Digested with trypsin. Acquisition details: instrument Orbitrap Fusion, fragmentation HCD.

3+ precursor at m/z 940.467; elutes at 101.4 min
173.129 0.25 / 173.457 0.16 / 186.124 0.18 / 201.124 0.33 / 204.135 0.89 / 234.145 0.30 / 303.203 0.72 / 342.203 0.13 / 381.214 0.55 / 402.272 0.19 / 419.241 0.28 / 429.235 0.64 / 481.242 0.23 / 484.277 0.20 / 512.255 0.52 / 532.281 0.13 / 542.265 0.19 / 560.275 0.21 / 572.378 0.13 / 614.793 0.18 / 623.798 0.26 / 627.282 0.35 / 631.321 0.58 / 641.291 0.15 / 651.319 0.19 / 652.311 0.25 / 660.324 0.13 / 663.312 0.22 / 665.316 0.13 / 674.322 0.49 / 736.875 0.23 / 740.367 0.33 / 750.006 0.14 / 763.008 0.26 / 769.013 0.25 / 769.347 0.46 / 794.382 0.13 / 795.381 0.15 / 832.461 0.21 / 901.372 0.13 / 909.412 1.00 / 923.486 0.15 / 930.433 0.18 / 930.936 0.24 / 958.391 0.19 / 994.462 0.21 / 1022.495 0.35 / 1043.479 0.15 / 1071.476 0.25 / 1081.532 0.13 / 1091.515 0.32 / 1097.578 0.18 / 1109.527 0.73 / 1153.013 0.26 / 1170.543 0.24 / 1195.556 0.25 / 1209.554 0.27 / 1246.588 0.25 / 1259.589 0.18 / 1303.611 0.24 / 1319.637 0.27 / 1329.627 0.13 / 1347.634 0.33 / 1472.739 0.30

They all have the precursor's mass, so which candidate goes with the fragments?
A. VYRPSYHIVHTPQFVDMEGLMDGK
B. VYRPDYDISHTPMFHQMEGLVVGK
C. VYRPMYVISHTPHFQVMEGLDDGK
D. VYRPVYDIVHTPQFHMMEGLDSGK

Which one? B, VYRPDYDISHTPMFHQMEGLVVGK. Matched b and y ions per candidate: 2 for A, 22 for B, 3 for C and 2 for D.

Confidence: 90%
Annotated peaks: 173.13 = IS-CO internal, 186.12 = y2-H2O, 201.12 = IS internal, 204.14 = y2, 303.20 = y3, 402.27 = y4, 419.24 = b3, 572.38 = y6, 614.79 = b10-H2O 2+, 623.80 = b10 2+, 631.32 = b5, 641.29 = PMFHQ internal, 665.32 = b11-H2O 2+, 674.32 = b11 2+, 736.88 = y13 2+, 794.38 = b6, 832.46 = y8, 909.41 = b7, 930.43 = b15 2+, 930.94 = b15 2+ isotope, 994.46 = b16 2+, 1022.50 = b8, 1081.53 = a9, 1091.52 = b9-H2O, 1097.58 = y10, 1109.53 = b9, 1153.01 = b19 2+, 1209.55 = b20 2+, 1246.59 = b10, 1319.64 = a11, 1329.63 = b11-H2O, 1347.63 = b11, 1472.74 = y13